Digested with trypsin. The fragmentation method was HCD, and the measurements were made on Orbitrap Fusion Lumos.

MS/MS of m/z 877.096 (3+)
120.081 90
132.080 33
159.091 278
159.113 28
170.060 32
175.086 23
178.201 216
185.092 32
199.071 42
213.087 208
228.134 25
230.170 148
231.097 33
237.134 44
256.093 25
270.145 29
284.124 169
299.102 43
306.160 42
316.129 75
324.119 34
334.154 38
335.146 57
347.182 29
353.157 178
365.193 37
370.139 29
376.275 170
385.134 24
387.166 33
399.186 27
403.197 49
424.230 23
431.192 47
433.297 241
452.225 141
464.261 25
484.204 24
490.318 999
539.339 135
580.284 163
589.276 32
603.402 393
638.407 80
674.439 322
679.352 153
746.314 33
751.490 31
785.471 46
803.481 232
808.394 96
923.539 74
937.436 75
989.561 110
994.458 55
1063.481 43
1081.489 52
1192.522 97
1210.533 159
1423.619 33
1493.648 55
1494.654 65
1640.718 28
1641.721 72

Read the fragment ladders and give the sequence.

The precursor, m/z 877.096 with charge state 3+, has neutral mass 2628.266 Da.

The y series goes from the C-terminus, and its starting value is water plus a proton (19.018):
y1 376.275: +357.257 = K(+229.16)
y2 433.297: +57.022 = G
y3 490.318: +57.021 = G
y4 603.402: +113.084 = L/I
y5 674.439: +71.037 = A
y6 803.481: +129.042 = E
y7 989.561: +186.080 = W
Beyond the last y ion, up to the whole peptide (MH+): 1639.71 = a stretch of undetermined residues

b ladder from the N-terminus, baseline proton = 1.007:
b? 353.157: +352.150 = a stretch of undetermined residues
b? 452.225: +99.068 = V
b? 580.284: +128.059 = Q
b? 679.352: +99.068 = V
b? 808.394: +129.042 = E
b? 937.436: +129.042 = E
b? 994.458: +57.022 = G
b? 1081.489: +87.031 = S
b? 1210.533: +129.044 = E
b? 1493.648: +283.115 = possibly P + W
b? 1640.718: +147.070 = F

Partial sequence: <gap 352.150>VQVEEGSE<gap 283.115>FWEALGGK(+229.16). Read L as L or I.

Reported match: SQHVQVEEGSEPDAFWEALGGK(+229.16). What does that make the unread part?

352.150 = SQH (calculated 352.150)
283.115 = PDA (calculated 283.117)
Its calculated mass is 2628.266 Da, and the precursor gives 2628.266.

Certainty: almost certain
Marked peaks: imm F at 120.081, imm W at 159.091, internal PD-CO at 185.092, b(2)-NH3 at 199.071, internal PD at 213.087, internal VQ at 228.134, cleaved tag at 230.170, internal HV at 237.134, internal PDA at 284.124, internal FW-CO at 306.160, internal WE at 316.129, internal FW at 334.154, b(3)-H2O at 335.146, b(3) at 353.157, internal QHV at 365.193, y(1) at 376.275, internal WEA at 387.166, a(4) at 424.230, internal PDAF at 431.192, y(2) at 433.297, b(4) at 452.225, internal HVQV at 464.261, y(3) at 490.318, b(5) at 580.284, y(4) at 603.402, y(5) at 674.439, b(6) at 679.352, internal PDAFWE at 746.314, y(6)-H2O at 785.471, y(6) at 803.481, b(7) at 808.394, b(8) at 937.436, y(7) at 989.561, b(9) at 994.458, b(10)-H2O at 1063.481, b(10) at 1081.489, b(11)-H2O at 1192.522, b(11) at 1210.533, b(14) at 1493.648, b(14) 13C at 1494.654, b(15) at 1640.718